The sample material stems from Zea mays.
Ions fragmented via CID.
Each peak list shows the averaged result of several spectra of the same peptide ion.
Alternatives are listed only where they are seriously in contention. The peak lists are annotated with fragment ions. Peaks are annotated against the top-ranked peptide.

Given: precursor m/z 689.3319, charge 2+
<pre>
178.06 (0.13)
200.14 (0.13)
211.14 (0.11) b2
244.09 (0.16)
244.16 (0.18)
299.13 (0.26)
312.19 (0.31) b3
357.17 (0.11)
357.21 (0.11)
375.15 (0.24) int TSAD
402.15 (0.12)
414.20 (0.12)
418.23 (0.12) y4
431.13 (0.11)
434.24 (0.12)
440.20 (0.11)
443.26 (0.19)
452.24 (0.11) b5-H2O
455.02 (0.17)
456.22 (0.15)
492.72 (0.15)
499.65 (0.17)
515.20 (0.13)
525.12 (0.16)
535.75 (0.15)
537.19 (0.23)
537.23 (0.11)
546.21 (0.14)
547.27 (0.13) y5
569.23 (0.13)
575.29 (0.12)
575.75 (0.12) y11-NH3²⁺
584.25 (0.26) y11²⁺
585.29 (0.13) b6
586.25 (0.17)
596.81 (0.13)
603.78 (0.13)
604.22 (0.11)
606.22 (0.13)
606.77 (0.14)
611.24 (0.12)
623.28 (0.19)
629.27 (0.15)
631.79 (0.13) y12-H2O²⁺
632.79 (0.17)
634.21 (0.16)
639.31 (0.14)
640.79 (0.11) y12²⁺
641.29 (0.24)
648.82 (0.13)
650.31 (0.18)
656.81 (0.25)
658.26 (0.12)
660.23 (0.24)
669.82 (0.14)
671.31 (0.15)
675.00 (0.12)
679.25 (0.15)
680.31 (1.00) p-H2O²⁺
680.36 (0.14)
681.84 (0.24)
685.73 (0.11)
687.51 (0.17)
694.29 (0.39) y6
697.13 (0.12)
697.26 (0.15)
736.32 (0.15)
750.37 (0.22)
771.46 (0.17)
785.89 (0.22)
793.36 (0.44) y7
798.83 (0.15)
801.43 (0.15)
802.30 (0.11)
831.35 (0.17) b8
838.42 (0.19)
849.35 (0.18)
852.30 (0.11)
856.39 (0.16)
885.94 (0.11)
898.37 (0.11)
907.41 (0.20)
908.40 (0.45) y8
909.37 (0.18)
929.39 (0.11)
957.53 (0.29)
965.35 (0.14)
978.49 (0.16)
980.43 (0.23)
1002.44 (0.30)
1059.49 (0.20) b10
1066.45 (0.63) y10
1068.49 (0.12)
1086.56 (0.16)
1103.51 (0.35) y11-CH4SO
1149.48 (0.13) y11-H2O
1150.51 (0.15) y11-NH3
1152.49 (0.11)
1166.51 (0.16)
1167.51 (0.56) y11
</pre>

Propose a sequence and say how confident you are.
PLTSADVM[+15.9949]EVDGK
Confidence: firm, 99%
Competing matches: -

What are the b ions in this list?
b2, b3, b6, b8 and b10.

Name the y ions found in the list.
y4, y5, y6, y7, y8, y10, y11 and y12.